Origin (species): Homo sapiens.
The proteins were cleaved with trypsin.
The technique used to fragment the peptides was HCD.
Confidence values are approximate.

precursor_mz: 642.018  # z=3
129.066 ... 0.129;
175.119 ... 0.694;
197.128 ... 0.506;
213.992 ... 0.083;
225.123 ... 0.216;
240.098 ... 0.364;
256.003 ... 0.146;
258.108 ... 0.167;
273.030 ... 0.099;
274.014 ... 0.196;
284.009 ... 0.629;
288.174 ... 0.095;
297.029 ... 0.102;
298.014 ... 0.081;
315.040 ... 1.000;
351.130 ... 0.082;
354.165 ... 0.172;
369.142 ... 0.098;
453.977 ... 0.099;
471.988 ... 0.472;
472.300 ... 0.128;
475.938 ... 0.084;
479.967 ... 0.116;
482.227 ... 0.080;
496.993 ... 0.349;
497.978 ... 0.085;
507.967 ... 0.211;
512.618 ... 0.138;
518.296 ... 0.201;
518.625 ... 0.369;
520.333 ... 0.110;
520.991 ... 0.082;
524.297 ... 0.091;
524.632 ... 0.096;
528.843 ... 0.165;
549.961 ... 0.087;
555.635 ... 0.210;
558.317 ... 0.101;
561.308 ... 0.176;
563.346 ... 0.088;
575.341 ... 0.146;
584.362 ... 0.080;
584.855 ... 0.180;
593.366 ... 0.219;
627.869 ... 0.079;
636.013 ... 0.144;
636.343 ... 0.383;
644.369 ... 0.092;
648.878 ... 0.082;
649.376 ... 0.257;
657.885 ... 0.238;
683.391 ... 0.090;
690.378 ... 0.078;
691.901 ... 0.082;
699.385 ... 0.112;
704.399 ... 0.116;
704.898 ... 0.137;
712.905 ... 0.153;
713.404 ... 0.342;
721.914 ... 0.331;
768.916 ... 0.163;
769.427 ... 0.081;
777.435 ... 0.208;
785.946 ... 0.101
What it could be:
#1 (pyro)-QLEQQEEILRVPFRR, probability 0.99
Modified residues: cyclisation to pyroglutamate on the N-terminus; Intensity explained: 48%; Protein match: Endoplasmic reticulum lectin 1 (ERLEC1, Q96DZ1); Residues: 276-290; Organism: Homo sapiens; Precursor neutral mass: 1923.032 Da
Interpreted peaks: y1 at 175.119 | y4 at 575.341 | y4^2 at 288.174 | y7^2 at 472.300 | y8^2 at 528.843 | y9^2 at 593.366 | y10^2 at 657.885 | y11^2 at 721.914 | y12^2 at 785.946 | y12^3 at 524.297 | b2 at 225.123 | b3 at 354.165 | b4 at 482.227 | y4-17 at 558.317 | y8-17^2 at 520.333 | y9-18^2 at 584.362 | y9-17^2 at 584.855 | y10-18^2 at 648.878 | y10-17^2 at 649.376 | y11-18^2 at 712.905 | y11-17^2 at 713.404 | y12-17^2 at 777.435 | a2 at 197.128 | p-18^3 at 636.013 | p-17^3 at 636.343 | internal EQ-18 at 240.098 | internal EQ at 258.108 | y12^3+i at 524.632